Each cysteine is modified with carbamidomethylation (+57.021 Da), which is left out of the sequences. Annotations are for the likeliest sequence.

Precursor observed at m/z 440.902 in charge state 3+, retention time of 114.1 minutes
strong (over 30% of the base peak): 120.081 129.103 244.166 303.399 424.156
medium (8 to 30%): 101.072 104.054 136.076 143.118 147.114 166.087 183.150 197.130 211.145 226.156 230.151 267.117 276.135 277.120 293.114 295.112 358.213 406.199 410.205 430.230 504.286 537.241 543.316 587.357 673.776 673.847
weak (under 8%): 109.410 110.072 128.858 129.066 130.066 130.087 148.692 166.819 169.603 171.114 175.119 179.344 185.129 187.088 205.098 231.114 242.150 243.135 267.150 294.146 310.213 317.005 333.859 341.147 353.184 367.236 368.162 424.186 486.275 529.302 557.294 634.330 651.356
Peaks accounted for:
* 147.114 = y1 +K
* 244.166 = y2 +P
* 430.230 = y4 +AD
* 543.316 = y5 +I
* 295.112 = b2 +MY
* 424.156 = b3 +E
* 537.241 = b4 +L
* 129.103 = y1-H2O
* 130.087 = y1-NH3
* 226.156 = y2-H2O
* 267.117 = a2
* 406.199 = internal YEL
* 101.072 = imm Q
* 104.054 = imm M
* 136.076 = imm Y
ID: MYELIQIADPK
Assignment confidence: very high
Runners-up: -
Modifications: none
Formula: C60H97N13O18S
Monoisotopic mass: 1319.6795 Da
Cleavages seen: 7 of 10
Neutral mass: 1319.684 Da
Order not fixed by the main ion series: M1-Y2, I5-Q6, A8-D9

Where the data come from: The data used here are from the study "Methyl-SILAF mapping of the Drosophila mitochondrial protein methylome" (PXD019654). The sample is from Drosophila melanogaster. Peptides were produced with trypsin as the protease. Fragmentation was carried out by HCD.